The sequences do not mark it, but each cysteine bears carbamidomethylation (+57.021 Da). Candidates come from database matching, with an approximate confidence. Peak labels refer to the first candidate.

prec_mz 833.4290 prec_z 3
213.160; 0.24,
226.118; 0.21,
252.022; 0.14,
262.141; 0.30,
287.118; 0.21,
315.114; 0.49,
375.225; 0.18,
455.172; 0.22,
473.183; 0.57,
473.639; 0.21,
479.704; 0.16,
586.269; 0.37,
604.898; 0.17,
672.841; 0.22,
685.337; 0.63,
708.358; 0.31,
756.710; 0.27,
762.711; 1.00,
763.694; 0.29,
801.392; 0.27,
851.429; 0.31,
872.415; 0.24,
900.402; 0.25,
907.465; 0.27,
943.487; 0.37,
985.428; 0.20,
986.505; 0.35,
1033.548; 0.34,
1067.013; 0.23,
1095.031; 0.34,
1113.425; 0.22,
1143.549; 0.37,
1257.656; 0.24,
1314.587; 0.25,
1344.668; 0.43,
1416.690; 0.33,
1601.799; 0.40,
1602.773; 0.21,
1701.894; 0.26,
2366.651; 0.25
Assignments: 262.14 -> y2 +DK, 375.23 -> y3 +L, 1033.55 -> y9, 1257.66 -> y11 +SH, 1344.67 -> y12 +S, 672.84 -> y12²⁺, 708.36 -> y13²⁺ +A, 1601.80 -> y14 +W, 801.39 -> y14²⁺, 907.47 -> y16²⁺ +IV, 986.51 -> y18²⁺ +SA, 1095.03 -> y20²⁺ +GC, 1143.55 -> y21²⁺ +P, 762.71 -> y21³⁺, 213.16 -> b2 +LV, 685.34 -> b7, 315.11 -> internal-PGC, 473.18 -> internal-PGCSA, 586.27 -> internal-PGCSAI
Putative peptide: LVPGCSAIVWASSHSITDELLDK
Chance of being right: 99%
Modified residues: only the fixed ones; Formula: C110H176N28O36S; Monoisotopic mass: 2497.2523 Da; Matched intensity: 59%; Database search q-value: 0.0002

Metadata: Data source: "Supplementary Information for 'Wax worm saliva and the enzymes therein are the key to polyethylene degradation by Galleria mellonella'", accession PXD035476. Sample: Galleria mellonella. Sample conditions: material: saliva; time: larva; medium: beeswax. Proteins were digested with trypsin. Run on Q Exactive HF.